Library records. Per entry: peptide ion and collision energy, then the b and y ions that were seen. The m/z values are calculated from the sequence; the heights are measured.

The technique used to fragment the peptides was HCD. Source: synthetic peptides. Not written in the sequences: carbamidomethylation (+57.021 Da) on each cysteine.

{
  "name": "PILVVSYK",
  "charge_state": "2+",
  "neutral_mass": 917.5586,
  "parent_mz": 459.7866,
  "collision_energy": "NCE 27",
  "Mz": [147.113, 211.144, 310.176, 324.228, 397.208, 423.297, 496.277, 595.345, 708.429, 821.513],
  "rel": [12, 45, 5, 12, 12, 4, 14, 19, 100, 25],
  "annotation": ["y1", "b2", "y2", "b3", "y3", "b4", "y4", "y5", "y6", "y7"]
}

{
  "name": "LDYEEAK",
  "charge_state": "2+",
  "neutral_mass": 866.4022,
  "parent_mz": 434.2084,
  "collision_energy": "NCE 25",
  "Mz": [147.113, 218.150, 229.118, 320.153, 347.193, 392.182, 476.235, 521.224, 639.298, 650.267, 754.325],
  "rel": [4, 14, 36, 4, 8, 1, 12, 1, 100, 1, 100],
  "annotation": ["y1", "y2", "b2", "y5(2+)", "y3", "b3", "y4", "b4", "y5", "b5", "y6"]
}

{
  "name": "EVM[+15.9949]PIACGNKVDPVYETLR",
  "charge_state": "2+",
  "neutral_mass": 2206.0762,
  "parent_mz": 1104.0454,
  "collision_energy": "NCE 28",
  "Mz": [175.119, 229.118, 288.203, 376.154, 389.251, 518.293, 586.291, 657.328, 681.357, 775.885, 811.404, 817.358, 877.478, 916.472, 989.990, 992.505, 1039.524, 1091.573, 1215.586, 1219.668, 1330.613, 1333.711, 1390.733, 1526.734, 1550.763, 1621.800, 1831.937],
  "rel": [7, 5, 2, 17, 7, 5, 2, 4, 9, 6, 13, 3, 100, 89, 21, 26, 4, 15, 6, 8, 23, 6, 17, 2, 21, 22, 14],
  "annotation": ["y1", "b2", "y2", "b3", "y3", "y4", "b5", "b6", "y5", "y13(2+)", "y14(2+)", "b7", "y7", "y16(2+)", "y17(2+)", "y8", "y18(2+)", "y9", "b11", "y10", "b12", "y11", "y12", "b14", "y13", "y14", "y16"]
}

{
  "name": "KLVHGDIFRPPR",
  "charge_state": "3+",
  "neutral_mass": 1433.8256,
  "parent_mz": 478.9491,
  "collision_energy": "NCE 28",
  "Mz": [175.119, 242.186, 341.255, 369.224, 393.243, 450.756, 478.314, 547.796, 597.331, 650.362, 653.873, 672.394],
  "rel": [14, 8, 7, 5, 30, 2, 7, 71, 100, 8, 69, 3],
  "annotation": ["y1", "b2", "b3", "y3", "y6(2+)", "y7(2+)", "b4", "y9(2+)", "y10(2+)", "b6", "y11(2+)", "y5"]
}

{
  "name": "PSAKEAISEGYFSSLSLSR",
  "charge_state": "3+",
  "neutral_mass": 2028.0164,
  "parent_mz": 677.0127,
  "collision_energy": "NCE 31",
  "Mz": [175.119, 185.092, 256.129, 262.151, 349.198, 375.235, 384.224, 448.745, 457.235, 462.267, 485.746, 513.267, 567.277, 575.351, 584.304, 662.383, 684.328, 749.415, 784.420, 884.444, 896.484, 913.463, 966.489, 970.484, 1059.547, 1116.568, 1133.547, 1245.611, 1332.643],
  "rel": [25, 7, 3, 12, 17, 11, 6, 5, 4, 41, 15, 6, 8, 27, 11, 47, 3, 100, 7, 3, 64, 7, 2, 23, 7, 15, 12, 3, 3],
  "annotation": ["y1", "b2", "b3", "y2", "b7(2+)", "y3", "b4", "y8(2+)", "b9(2+)", "y4", "b10(2+)", "b5", "b11(2+)", "y5", "b6", "y6", "b13(2+)", "y7", "b8", "b17(2+)", "y8", "b9", "y18(2+)", "b10", "y9", "y10", "b11", "y11", "y12"]
}

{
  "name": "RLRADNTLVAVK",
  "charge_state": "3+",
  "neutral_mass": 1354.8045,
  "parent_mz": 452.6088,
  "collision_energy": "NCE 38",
  "Mz": [147.113, 213.650, 246.181, 270.192, 306.682, 317.218, 363.704, 414.228, 416.287, 470.770, 520.304, 529.371, 555.823, 612.358, 940.532, 1110.638],
  "rel": [37, 1, 8, 4, 36, 3, 9, 56, 6, 100, 86, 6, 37, 2, 7, 2],
  "annotation": ["y1", "b3(2+)", "y2", "b2", "b5(2+)", "y3", "b6(2+)", "b7(2+)", "y4", "b8(2+)", "b9(2+)", "y5", "b10(2+)", "b5", "b8", "b10"]
}

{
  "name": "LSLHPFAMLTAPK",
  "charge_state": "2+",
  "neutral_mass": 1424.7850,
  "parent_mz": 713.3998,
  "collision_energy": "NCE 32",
  "Mz": [147.113, 201.123, 244.166, 315.203, 416.250, 451.266, 488.270, 529.334, 556.800, 660.375, 731.412, 766.425, 878.480, 897.465, 975.533, 1010.549, 1111.597, 1112.592, 1182.634],
  "rel": [27, 7, 49, 9, 7, 31, 5, 4, 16, 5, 5, 4, 6, 9, 100, 6, 6, 5, 11],
  "annotation": ["y1", "b2", "y2", "y3", "y4", "b4", "y9(2+)", "y5", "y10(2+)", "y6", "y7", "b7", "y8", "b8", "y9", "b9", "b10", "y10", "b11"]
}

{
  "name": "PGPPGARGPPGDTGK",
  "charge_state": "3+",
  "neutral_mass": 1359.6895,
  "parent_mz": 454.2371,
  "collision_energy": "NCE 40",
  "Mz": [147.113, 155.081, 204.134, 252.134, 305.182, 345.688, 394.214, 420.209, 506.762, 555.289, 574.283, 603.815, 632.326, 671.336, 690.368, 728.357, 1012.517, 1109.570],
  "rel": [47, 97, 55, 12, 64, 7, 5, 7, 11, 100, 8, 22, 32, 9, 11, 11, 9, 54],
  "annotation": ["y1", "b2", "y2", "b3", "y3", "b8(2+)", "b9(2+)", "y4", "y11(2+)", "y12(2+)", "y6", "y13(2+)", "y14(2+)", "y7", "b8", "y8", "y11", "y12"]
}